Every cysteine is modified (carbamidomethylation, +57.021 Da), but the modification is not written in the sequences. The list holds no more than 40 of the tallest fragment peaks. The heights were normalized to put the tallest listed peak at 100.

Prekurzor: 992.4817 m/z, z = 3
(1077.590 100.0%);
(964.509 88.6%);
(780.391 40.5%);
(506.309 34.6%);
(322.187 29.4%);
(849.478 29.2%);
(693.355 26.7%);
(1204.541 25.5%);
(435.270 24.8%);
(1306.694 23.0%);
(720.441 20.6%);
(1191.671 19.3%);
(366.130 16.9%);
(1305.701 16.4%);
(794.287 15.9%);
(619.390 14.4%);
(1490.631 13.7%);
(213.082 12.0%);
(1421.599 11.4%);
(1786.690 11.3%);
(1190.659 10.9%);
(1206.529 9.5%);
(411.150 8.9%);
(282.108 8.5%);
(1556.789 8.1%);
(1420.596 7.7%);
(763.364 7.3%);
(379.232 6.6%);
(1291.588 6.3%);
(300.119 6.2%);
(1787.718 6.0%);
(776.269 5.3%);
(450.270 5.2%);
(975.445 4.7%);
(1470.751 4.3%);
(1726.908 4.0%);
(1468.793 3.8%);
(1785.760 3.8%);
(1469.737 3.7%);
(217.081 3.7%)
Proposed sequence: PPLAANESPDPDSESYDILDETLALFR
Certainty: 99%
Error: +5.0 ppm | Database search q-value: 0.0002 | Source protein: Actin-related protein 2/3 complex subunit 3 (SMACR_05714, A0A8S8ZR74) | Residues: 41-67 | Organism: Sordaria macrospora | Specificity: one end was not made by the enzyme | Stretches of unproven order: P1-A4, N6-E7, P9-D12, S15-Y16, F26-R27
Peaks accounted for:
322.187	y2 +FR
435.270	y3 +L
506.309	y4 +A
619.390	y5 +L
720.441	y6 +T
849.478	y7 +E
964.509	y8 +D
1077.590	y9 +L
1190.659	y10 +I
1305.701	y11 +D
379.232	b4
450.270	b5 +A
693.355	b7 +NE
780.391	b8 +S
1204.541	b12
1291.588	b13 +S
1420.596	b14 +E
1785.760	b17 +SYD
763.364	b8-NH3
975.445	b10-NH3
1490.631	b15-NH3
217.081	int. ES
282.108	int. SPD-H2O
300.119	int. SPD
366.130	int. SYD
1306.694	y11 isotope
1421.599	b14 isotope

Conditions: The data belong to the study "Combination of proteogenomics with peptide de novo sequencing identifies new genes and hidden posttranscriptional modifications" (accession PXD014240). Material from Sordaria macrospora was analysed. Conditions of this sample: strain: R19027 (wild type); genotype: wild type; genome: PRJNA391581; material: mycelium; time: 7 days; medium: BMM liquid medium; method: trypsin digestion, pH 8. Protease used: trypsin.